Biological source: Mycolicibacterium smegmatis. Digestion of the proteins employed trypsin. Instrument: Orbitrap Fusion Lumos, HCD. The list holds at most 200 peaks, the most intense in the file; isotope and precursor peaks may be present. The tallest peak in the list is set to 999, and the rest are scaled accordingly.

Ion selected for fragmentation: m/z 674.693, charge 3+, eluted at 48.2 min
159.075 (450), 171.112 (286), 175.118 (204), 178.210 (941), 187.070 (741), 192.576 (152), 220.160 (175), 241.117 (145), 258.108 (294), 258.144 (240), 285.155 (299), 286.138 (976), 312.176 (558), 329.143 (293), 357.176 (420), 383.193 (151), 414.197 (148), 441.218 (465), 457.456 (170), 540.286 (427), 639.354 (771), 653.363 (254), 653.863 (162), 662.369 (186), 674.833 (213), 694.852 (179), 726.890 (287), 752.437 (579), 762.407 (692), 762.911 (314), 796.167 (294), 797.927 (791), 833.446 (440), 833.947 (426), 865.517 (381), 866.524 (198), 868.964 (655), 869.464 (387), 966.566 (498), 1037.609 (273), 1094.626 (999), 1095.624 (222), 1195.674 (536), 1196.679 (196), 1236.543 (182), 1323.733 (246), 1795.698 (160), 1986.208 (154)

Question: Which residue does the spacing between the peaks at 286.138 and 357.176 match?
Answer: Difference 71.038, in line with alanine (A) (residue mass 71.037).

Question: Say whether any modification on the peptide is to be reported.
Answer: No, none.

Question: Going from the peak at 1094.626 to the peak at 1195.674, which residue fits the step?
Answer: The observed gap, 101.048, agrees with the residue mass of threonine (T), 101.048.

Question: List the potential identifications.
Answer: DAVAAAAEQTGATLIVVEHR
Estimated probability: 99%
Also possible: none

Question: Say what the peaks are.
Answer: 175.118 [y1]; 312.176 [y2]; 441.218 [y3]; 540.286 [y4]; 639.354 [y5]; 752.437 [y6]; 865.517 [y7]; 966.566 [y8]; 1037.609 [y9]; 1094.626 [y10]; 1195.674 [y11]; 1323.733 [y12]; 662.369 [y12^2]; 726.890 [y13^2]; 762.407 [y14^2]; 797.927 [y15^2]; 833.446 [y16^2]; 868.964 [y17^2]; 187.070 [b2]; 286.138 [b3]; 357.176 [b4]; 653.363 [y12-H2O^2]; 159.075 [a2]; 258.144 [a3]; 171.112 [AV internal]; 258.108 [EQ internal]; 285.155 [AAAA internal]; 329.143 [AEQ internal]; 653.863 [y12-H2O^2+i]; 762.911 [y14^2+i]; 833.947 [y16^2+i]; 866.524 [y7+i]; 869.464 [y17^2+i]; 1095.624 [y10+i]; 1196.679 [y11+i]